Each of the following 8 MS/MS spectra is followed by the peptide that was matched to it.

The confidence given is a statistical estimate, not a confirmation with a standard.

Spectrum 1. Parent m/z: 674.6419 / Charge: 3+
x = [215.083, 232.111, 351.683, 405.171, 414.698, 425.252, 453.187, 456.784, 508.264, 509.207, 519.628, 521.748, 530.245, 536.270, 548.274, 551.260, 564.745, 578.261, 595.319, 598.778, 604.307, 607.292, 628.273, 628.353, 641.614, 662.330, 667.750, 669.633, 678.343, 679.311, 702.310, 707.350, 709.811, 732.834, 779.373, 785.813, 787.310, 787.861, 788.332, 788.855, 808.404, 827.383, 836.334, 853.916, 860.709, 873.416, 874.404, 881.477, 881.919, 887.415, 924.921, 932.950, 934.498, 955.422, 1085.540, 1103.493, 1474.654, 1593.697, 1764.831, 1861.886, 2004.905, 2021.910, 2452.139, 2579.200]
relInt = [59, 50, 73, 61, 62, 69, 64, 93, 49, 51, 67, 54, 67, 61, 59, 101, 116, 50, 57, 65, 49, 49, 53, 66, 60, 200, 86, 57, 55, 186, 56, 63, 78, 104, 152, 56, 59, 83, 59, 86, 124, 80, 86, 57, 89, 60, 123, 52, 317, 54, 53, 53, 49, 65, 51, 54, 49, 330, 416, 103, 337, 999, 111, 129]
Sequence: C(cam)VGLQDHQFEFGPC(cam)ISK
Reliability: probable, 90%
Modified residues: carbamidomethylation on C1 and carbamidomethylation on C14
Peak labels: 232.111: a2, 604.307: y5, 709.811: b12²⁺, 732.834: y12²⁺, 787.861: y13-H2O²⁺, 808.404: y7, 873.416: y15-NH3²⁺, 881.919: y15²⁺, 1861.886: y16, 2021.910: precursor

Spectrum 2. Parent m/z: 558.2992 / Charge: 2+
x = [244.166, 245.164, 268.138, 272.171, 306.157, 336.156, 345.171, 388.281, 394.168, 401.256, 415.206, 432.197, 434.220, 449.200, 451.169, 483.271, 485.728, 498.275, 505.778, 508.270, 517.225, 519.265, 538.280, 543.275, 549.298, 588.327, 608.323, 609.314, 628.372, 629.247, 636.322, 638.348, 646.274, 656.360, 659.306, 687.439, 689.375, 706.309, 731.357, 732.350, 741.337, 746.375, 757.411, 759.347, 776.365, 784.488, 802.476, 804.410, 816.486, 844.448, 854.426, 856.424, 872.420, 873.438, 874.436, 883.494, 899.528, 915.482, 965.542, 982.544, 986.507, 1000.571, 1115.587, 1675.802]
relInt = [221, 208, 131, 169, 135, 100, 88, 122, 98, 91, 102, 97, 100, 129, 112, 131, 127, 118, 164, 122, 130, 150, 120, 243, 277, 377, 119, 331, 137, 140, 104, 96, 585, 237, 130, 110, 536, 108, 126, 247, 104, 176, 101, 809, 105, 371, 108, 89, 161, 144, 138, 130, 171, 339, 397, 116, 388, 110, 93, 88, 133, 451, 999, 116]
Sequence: DTDGKELLPK
Reliability: secure, 99%
Modified residues: none
Peak labels: 244.166: y2, 517.225: b5, 549.298: precursor-H2O²⁺, 629.247: b6-NH3, 646.274: b6, 731.357: a7, 741.337: b7-H2O, 759.347: b7, 784.488: y7, 854.426: b8-H2O, 872.420: b8, 899.528: y8, 982.544: y9-H2O, 1000.571: y9, 1115.587: precursor

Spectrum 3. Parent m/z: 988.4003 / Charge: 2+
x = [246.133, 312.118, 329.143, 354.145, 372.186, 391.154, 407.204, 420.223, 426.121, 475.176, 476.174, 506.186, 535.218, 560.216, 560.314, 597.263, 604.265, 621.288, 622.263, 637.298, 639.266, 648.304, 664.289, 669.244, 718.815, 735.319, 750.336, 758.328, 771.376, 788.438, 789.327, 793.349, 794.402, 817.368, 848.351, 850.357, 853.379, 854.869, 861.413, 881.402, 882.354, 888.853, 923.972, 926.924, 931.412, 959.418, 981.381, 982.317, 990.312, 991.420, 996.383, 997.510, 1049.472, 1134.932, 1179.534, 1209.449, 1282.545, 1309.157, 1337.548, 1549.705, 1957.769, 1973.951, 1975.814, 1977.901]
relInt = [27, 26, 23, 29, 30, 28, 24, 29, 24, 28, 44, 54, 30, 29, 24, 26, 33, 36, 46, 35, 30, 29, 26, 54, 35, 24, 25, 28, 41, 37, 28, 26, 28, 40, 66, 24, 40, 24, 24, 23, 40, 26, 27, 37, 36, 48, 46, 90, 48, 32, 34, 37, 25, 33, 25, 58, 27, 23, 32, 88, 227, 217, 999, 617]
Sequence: QAEYFQDDMPESDMNR
Reliability: probable, 90%
Modified residues: none
Peak labels: 312.118: b3-NH3, 329.143: b3, 475.176: b4-NH3, 535.218: y4, 622.263: y5, 639.266: b5, 669.244: y11²⁺, 848.351: y7, 882.354: b7, 888.853: y14²⁺, 1209.449: y10

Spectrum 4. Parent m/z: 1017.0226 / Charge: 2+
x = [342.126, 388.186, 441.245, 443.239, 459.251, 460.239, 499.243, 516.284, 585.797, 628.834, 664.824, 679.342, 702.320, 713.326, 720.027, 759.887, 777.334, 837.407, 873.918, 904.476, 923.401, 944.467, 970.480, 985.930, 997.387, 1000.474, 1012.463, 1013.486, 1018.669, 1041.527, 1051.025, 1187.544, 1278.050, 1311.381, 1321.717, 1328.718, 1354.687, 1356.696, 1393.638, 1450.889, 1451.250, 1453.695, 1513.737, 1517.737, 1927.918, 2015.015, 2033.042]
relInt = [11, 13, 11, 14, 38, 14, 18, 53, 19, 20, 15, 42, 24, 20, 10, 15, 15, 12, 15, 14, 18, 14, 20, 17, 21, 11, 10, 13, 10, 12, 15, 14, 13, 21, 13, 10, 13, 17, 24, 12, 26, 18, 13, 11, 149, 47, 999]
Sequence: VFLRPSPEDEAIYGPNTK
Reliability: probable, 90%
Modified residues: none
Peak labels: 441.245: y4-H2O, 459.251: y4, 499.243: y5-NH3, 516.284: y5, 585.797: b10²⁺, 679.342: y6, 702.320: y13-NH3²⁺, 837.407: y15²⁺, 1041.527: b9, 1354.687: b12, 1517.737: b13

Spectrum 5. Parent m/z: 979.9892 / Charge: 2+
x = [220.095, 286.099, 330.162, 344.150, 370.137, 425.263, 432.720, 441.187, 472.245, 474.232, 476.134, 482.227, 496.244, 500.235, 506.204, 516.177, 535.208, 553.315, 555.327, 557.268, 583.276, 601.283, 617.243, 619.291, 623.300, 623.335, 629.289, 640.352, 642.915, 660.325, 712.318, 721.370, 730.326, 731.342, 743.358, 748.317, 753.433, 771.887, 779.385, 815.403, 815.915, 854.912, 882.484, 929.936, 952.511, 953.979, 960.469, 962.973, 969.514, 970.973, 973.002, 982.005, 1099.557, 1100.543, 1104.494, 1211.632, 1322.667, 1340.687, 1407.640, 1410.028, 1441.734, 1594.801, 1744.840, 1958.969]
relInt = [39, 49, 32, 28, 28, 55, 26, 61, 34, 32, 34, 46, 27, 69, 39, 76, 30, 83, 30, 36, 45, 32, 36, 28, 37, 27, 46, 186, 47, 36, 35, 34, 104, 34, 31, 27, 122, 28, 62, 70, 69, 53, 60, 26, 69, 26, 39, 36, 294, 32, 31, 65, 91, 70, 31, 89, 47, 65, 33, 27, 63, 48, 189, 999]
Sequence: TLDSTTELESELSQLHR
Reliability: secure, 99%
Modified residues: none
Peak labels: 330.162: b3, 425.263: y3, 500.235: b5-H2O, 553.315: y4, 601.283: b6-H2O, 619.291: b6, 623.335: y5-NH3, 640.352: y5, 721.370: y12²⁺, 730.326: b7-H2O, 753.433: y6, 771.887: y13²⁺, 815.403: y14²⁺, 882.484: y7, 969.514: y8, 970.973: precursor-H2O²⁺, 1211.632: y10, 1322.667: y11-H2O, 1340.687: y11, 1441.734: y12, 1744.840: y15, 1958.969: precursor

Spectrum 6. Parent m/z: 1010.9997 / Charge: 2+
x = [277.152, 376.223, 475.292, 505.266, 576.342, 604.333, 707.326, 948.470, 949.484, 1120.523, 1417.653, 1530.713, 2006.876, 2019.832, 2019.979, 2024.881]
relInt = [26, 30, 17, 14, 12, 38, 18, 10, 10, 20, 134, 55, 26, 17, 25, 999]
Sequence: YLVVEPAEGDGALC(cam)LVC(cam)R
Reliability: probable, 90%
Modified residues: carbamidomethylation on C14 and carbamidomethylation on C17
Peak labels: 277.152: b2, 376.223: b3, 475.292: b4, 576.342: a5, 604.333: b5, 707.326: y5, 948.470: y8, 1120.523: y10, 1417.653: y13

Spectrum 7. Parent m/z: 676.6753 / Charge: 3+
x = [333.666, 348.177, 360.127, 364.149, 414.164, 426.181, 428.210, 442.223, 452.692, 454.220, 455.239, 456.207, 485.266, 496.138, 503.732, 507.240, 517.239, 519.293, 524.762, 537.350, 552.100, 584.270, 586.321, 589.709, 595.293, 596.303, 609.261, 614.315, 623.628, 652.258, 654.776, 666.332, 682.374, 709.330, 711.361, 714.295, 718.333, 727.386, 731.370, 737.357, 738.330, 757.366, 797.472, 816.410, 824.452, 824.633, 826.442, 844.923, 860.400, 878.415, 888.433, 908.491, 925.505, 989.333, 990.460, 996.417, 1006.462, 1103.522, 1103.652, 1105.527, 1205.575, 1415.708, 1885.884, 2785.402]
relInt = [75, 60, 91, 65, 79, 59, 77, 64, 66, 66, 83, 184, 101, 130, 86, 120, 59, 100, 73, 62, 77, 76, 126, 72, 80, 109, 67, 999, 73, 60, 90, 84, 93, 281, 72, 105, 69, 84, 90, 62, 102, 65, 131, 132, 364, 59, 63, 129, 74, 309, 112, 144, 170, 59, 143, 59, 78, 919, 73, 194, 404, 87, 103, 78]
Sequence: KIDGAEPLTPQETEEKDK
Reliability: probable, 90%
Modified residues: none
Peak labels: 456.207: internal TPQE, 485.266: b5, 503.732: y8²⁺, 586.321: a6, 596.303: b6-H2O, 614.315: b6, 711.361: b7, 714.295: internal PQETEE, 731.370: y6-H2O, 824.452: b8, 860.400: y7-H2O, 878.415: y7, 925.505: b9, 1006.462: y8, 1103.522: y9

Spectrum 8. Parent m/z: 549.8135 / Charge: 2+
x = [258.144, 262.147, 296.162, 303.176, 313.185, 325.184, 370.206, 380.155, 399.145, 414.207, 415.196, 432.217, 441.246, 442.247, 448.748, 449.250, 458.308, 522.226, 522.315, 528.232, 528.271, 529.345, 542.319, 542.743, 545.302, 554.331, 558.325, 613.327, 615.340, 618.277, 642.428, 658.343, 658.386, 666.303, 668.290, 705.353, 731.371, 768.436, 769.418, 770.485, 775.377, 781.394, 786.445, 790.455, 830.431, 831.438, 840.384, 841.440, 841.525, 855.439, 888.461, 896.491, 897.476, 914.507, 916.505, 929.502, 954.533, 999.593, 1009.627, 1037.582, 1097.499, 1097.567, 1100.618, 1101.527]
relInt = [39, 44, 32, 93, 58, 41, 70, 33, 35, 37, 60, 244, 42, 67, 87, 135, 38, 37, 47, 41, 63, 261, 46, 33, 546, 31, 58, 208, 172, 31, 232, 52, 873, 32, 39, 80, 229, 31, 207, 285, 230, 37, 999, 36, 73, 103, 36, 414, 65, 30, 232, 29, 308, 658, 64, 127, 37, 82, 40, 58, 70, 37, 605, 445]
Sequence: ALQQLLEQR
Reliability: secure, 99%
Modified residues: none
Peak labels: 296.162: b3-NH3, 303.176: y2, 313.185: b3, 370.206: internal LQQ, 414.207: y3-H2O, 415.196: y3-NH3, 432.217: y3, 441.246: b4, 448.748: y7-H2O²⁺, 528.271: y4-NH3, 545.302: y4, 554.331: b5, 658.386: y5, 768.436: y6-H2O, 769.418: y6-NH3, 786.445: y6, 896.491: y7-H2O, 897.476: y7-NH3, 914.507: y7

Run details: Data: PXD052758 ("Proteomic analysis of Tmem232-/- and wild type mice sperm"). Organism(s): Mus musculus. Digestion was done with trypsin. The data come from timsTOF Pro. Note that fragments of known charge are reported as if singly charged.